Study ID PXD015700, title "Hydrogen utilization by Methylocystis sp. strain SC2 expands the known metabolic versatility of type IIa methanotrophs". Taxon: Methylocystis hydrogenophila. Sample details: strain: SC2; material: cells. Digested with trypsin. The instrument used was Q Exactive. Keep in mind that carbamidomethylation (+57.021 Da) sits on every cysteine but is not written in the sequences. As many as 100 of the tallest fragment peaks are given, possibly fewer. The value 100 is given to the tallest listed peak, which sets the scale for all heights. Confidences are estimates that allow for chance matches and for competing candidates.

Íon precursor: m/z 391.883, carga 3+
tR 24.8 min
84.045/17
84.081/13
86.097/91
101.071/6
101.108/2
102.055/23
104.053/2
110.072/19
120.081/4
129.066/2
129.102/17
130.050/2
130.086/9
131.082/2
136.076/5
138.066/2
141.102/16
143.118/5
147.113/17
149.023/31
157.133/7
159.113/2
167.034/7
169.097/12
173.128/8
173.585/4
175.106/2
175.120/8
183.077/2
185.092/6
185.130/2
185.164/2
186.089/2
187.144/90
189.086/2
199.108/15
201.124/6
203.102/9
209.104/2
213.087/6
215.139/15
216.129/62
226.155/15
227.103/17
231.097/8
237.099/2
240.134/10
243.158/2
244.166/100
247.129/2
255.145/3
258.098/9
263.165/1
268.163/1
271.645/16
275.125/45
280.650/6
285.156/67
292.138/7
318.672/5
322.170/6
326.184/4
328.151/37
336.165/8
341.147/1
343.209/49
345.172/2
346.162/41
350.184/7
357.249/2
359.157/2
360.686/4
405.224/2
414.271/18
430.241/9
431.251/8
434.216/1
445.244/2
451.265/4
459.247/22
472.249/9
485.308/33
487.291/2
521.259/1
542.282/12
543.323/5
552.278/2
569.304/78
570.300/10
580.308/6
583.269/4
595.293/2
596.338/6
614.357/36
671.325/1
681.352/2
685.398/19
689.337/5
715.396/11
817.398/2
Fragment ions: y1 at 147.113, y2 at 244.166, y3 at 357.249, y4 at 414.271, y5 at 485.308, y5^2+ at 243.158, y7 at 715.396, b2 at 275.125, b2^2+ at 138.066, b3 at 346.162, b3^2+ at 173.585, b4 at 459.247, b5^2+ at 280.650, b6 at 689.337, b6^2+ at 345.172, b8 at 817.398, y1-18 at 129.102, y1-17 at 130.086, y2-18 at 226.155, y6-18 at 596.338, b3-18 at 328.151, b5-18 at 542.282, b5-18^2+ at 271.645, b6-18 at 671.325, b6-18^2+ at 336.165, a2 at 247.129, a4 at 431.251, internal AG-28 at 101.071, internal AG at 129.066, internal AI-28 at 157.133, internal AI at 185.130, internal IT-28 at 187.144, internal TE-28 at 203.102, internal HA at 209.104, internal TE-18 at 213.087, internal IT at 215.139, internal TE at 231.097, internal TEAG at 359.157, imm E-18 at 84.045, imm K-17 at 84.081, imm L/I at 86.097, imm K at 101.108, imm E at 102.055, imm H at 110.072
First choice: HHAITEAGLPK 0.99
Mods: none
Molecular formula: C52H84N16O15
Theoretical neutral mass: 1172.6302 Da
Share of listed intensity explained: 56%
Bond coverage: 9 of 10
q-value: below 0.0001
Neutral mass: 1172.627 Da
Stretches of unproven order: none